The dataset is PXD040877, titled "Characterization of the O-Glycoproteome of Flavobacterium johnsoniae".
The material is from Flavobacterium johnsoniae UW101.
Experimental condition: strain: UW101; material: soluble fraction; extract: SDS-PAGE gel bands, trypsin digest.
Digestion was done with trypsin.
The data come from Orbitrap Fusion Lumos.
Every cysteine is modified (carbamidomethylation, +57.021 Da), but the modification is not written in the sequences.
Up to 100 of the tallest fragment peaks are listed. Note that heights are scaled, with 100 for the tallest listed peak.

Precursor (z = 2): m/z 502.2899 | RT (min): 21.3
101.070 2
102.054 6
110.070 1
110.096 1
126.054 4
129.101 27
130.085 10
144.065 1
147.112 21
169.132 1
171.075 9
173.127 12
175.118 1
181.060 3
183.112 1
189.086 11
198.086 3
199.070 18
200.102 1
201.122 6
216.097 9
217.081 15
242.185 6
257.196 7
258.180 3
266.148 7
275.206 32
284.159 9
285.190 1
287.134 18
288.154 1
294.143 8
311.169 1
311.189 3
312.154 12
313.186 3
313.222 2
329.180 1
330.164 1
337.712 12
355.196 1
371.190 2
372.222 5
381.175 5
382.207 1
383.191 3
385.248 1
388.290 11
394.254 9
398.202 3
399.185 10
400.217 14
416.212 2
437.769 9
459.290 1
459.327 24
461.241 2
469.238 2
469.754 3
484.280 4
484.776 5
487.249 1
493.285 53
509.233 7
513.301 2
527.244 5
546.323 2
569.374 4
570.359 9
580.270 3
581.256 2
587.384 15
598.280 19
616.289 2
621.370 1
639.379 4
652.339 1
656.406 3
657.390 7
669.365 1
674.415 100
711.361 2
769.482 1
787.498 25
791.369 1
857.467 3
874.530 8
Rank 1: ESISQAIKK
Conf.: almost certain, 99%
Modifications: none
Precursor mass error: -5.7 ppm
Cleavages seen: 8 of 8
From protein: Two component transcriptional regulator, LytTR family (Fjoh_4001, A5FCR4)
Location: 105-113
Organism: Flavobacterium johnsoniae
Measured neutral mass: 1002.565 Da
Order taken from the database: none
Ion assignments:
mz,ion
147.112,y1
275.206,y2
388.290,y3
459.327,y4
587.384,y5
674.415,y6
337.712,y6(2+)
787.498,y7
394.254,y7(2+)
874.530,y8
437.769,y8(2+)
217.081,b2
330.164,b3
616.289,b6
857.467,b8
129.101,y1-H2O
130.085,y1-NH3
257.196,y2-H2O
258.180,y2-NH3
570.359,y5-NH3
656.406,y6-H2O
657.390,y6-NH3
769.482,y7-H2O
385.248,y7-H2O(2+)
199.070,b2-H2O
312.154,b3-H2O
399.185,b4-H2O
527.244,b5-H2O
598.280,b6-H2O
711.361,b7-H2O
102.054,a1
189.086,a2
493.285,prec-H2O(2+)
173.127,int(SI-CO)
183.112,int(SI-H2O)
198.086,int(SQ-H2O)
200.102,int(QA)
201.122,int(SI)
216.097,int(SQ)
242.185,int(IK)
287.134,int(SQA)
288.154,int(SIS)
311.169,int(ISQ-H2O)
313.186,int(QAI)
313.222,int(AIK)
329.180,int(ISQ)
400.217,int(ISQA)
416.212,int(SISQ)
101.070,imm Q